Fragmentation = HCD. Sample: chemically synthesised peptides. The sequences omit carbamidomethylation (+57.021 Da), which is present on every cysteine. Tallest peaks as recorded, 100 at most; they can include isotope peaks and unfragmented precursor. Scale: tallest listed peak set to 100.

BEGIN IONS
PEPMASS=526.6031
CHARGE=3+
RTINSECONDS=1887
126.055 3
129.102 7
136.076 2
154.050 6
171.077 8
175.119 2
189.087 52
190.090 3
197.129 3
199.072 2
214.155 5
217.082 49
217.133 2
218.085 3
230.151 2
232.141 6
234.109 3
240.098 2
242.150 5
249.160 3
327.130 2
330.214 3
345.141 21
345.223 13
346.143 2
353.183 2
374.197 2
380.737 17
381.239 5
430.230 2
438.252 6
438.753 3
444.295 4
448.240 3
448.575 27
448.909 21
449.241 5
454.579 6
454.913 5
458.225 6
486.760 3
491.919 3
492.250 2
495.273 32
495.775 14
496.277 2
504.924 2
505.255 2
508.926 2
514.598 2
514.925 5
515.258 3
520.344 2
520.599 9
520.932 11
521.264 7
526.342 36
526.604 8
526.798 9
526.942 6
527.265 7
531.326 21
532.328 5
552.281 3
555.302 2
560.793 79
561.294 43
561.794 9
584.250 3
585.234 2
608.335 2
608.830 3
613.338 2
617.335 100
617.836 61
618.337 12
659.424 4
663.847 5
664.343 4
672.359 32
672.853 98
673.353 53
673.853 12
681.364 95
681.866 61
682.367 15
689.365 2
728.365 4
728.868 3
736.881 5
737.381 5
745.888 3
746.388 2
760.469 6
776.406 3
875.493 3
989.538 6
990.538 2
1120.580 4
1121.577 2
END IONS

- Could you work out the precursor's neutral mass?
  1576.787 Da = 3 × (m/z − 1.00728).

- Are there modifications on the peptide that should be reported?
  No, nothing to report.

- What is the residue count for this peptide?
  Residues: 14.

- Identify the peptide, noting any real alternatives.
  #1 SEQLMNDTKSVLGR (confidence 99%)

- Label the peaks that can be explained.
  175.119 is y1 | 189.087 is a2 | 190.090 is a2+i | 199.072 is b2-18 | 214.155 is int QL-28 | 217.082 is b2 | 218.085 is b2+i | 230.151 is int TK | 232.141 is y2 | 242.150 is int QL | 327.130 is b3-18 | 330.214 is y6(2+) | 345.141 is b3 | 345.223 is y3 | 346.143 is b3+i | 380.737 is y7(2+) | 381.239 is y7(2+)+i | 430.230 is a4 | 438.252 is y8(2+) | 438.753 is y8(2+)+i | 444.295 is y4 | 454.579 is y12(3+) | 454.913 is y12(3+)+i | 458.225 is b4 | 486.760 is y9-17(2+) | 495.273 is y9(2+) | 495.775 is y9(2+)+i | 496.277 is y9(2+)+2i | 520.599 is parent-18(3+) | 520.932 is parent-17(3+) | 521.264 is parent-17(3+)+i | 526.604 is parent(3+) | 526.942 is parent(3+)+i | 531.326 is y5 | 532.328 is y5+i | 552.281 is y10-17(2+) | 560.793 is y10(2+) | 561.294 is y10(2+)+i | 561.794 is y10(2+)+2i | 608.335 is y11-18(2+) | 617.335 is y11(2+) | 617.836 is y11(2+)+i | 618.337 is y11(2+)+2i | 659.424 is y6 | 672.359 is y12-18(2+) | 672.853 is y12-17(2+) | 673.353 is y12-17(2+)+i | 673.853 is y12-17(2+)+2i | 681.364 is y12(2+) | 681.866 is y12(2+)+i | 682.367 is y12(2+)+2i | 736.881 is y13-18(2+) | 737.381 is y13-18(2+)+i | 745.888 is y13(2+) | 746.388 is y13(2+)+i | 760.469 is y7 | 875.493 is y8 | 989.538 is y9 | 990.538 is y9+i | 1120.580 is y10 | 1121.577 is y10+i